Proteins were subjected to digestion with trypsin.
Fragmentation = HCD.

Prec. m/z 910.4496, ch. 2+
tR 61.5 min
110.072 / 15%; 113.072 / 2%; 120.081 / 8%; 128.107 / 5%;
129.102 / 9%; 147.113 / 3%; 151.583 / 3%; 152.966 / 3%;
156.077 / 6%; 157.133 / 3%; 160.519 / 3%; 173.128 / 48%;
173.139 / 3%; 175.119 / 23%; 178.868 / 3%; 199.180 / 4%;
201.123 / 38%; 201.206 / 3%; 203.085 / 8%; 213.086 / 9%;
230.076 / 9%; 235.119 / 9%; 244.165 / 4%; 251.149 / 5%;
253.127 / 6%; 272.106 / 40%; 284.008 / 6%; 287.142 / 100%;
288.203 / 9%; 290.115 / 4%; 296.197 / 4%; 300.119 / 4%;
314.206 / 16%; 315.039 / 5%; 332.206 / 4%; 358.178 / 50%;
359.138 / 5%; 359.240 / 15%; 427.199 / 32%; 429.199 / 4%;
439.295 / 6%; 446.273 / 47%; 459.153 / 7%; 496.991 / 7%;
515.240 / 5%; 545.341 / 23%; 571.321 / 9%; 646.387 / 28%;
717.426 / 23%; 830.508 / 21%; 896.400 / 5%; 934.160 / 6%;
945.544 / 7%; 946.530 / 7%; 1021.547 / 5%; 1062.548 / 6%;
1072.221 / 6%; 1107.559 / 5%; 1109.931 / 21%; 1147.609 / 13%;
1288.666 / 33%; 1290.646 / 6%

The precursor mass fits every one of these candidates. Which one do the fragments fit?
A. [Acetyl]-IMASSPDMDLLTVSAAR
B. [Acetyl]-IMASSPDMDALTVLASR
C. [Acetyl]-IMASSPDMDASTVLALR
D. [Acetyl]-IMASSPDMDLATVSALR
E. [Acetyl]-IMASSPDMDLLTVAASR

The answer is [Acetyl]-IMASSPDMDLATVSALR, option D. Matches (b and y ions) = 7 for A, 9 for B, 8 for C, 12 for D and 7 for E.

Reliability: confident
Marked peaks: 128.107 a1, 173.128 int(TV-28), 175.119 y1, 201.123 int(TV), 203.085 int(MA), 213.086 int(PD), 272.106 int(MAS-18), 287.142 b2, 288.203 y2, 290.115 int(MAS), 300.119 int(SPD), 358.178 b3, 359.240 y3, 427.199 b4-18, 446.273 y4, 459.153 int(PDMD), 545.341 y5, 646.387 y6, 717.426 y7, 830.508 y8, 945.544 y9, 1288.666 y12